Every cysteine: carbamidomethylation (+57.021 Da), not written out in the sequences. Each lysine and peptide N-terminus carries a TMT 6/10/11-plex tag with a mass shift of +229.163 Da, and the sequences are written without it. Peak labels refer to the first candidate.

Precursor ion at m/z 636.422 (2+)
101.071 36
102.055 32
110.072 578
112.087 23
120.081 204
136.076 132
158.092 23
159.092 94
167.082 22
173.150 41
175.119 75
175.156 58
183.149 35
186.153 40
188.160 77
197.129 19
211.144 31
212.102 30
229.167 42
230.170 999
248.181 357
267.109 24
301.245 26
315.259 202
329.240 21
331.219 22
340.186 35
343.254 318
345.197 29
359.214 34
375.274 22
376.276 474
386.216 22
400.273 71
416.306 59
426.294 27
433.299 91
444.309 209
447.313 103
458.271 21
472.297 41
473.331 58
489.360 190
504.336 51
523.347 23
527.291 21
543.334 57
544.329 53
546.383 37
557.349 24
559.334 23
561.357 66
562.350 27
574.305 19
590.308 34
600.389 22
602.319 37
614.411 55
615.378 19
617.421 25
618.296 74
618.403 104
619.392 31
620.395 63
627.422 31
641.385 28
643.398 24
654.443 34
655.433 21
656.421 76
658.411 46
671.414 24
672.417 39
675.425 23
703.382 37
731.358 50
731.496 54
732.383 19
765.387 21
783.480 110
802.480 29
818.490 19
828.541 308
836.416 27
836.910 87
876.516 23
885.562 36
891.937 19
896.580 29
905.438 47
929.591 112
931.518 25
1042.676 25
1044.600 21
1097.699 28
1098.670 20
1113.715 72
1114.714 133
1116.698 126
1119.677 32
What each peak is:
376.276,y1
489.360,y2
618.403,y3
731.496,y4
828.541,y5
929.591,y6
343.254,b1
444.309,b2
654.443,b4
783.480,b5
896.580,b6
600.389,y3-H2O
426.294,b2-H2O
523.347,b3-H2O
315.259,a1
416.306,a2
627.422,precursor-H2O 2+
340.186,internal PLE
102.055,imm E
230.170,whole tag
Likeliest peptide: LTPLEIK
Confidence: probable, 90%
Other contenders: LTPLELK, outside chance, 10%
Mass alone cannot separate the I and L versions.
Modified residues: only the fixed ones | Molecular formula: C54[13C]8H108N10[15N]2O15 | Explained intensity: 43%

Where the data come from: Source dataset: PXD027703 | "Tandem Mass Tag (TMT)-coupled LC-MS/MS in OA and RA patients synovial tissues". Organism: Homo sapiens. Experimental condition: run type: fraction series; material: synovial tissue; mixed groups: rheumatoid arthritis pools and osteoarthritis pools; extract: high pH reversed-phase peptide fraction. Enzyme used for proteolysis: trypsin. Instrument: Q Exactive, HCD.